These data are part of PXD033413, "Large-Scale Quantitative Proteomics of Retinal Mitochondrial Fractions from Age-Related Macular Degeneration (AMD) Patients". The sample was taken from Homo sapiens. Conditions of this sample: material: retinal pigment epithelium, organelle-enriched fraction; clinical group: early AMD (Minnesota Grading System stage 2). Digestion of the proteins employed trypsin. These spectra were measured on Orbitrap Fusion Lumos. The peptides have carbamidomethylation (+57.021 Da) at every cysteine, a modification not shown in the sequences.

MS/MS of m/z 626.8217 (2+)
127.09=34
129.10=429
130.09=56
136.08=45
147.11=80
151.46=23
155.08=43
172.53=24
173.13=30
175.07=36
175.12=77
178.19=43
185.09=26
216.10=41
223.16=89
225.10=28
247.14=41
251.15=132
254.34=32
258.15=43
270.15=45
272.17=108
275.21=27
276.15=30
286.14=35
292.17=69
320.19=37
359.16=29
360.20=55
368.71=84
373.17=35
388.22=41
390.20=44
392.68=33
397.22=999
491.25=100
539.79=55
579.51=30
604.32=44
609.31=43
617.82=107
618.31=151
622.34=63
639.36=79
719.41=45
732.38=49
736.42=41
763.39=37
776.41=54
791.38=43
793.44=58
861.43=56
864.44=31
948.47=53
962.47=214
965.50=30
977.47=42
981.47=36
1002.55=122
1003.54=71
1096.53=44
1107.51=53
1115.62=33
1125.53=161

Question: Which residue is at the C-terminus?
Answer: Arginine, R.

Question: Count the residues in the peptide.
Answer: Its length is 13 residues.

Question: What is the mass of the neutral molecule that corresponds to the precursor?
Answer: 1251.629 Da, i.e. (m/z − 1.00728) × 2.

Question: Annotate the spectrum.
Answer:
175.12  y1
272.17  y2
639.36  y6
320.19  y6++
736.42  y7
368.71  y7++
793.44  y8
397.22  y8++
965.50  y10
539.79  y11++
175.07  b2
981.47  b11
491.25  b11++
622.34  y6-NH3
719.41  y7-NH3
360.20  y7-NH3++
776.41  y8-NH3
948.47  y10-NH3
270.15  b3-H2O
617.82  p-H2O++
618.31  p-NH3++
127.09  internal GP-CO
155.08  internal GP
258.15  internal SLG
286.14  internal LGD
373.17  internal SLGD

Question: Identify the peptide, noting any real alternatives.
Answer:
#1 SSLGDGPPGGRPR, firm, 99%

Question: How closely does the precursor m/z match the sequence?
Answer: Using the theoretical m/z of 626.8233, one obtains an error of -2.5 ppm.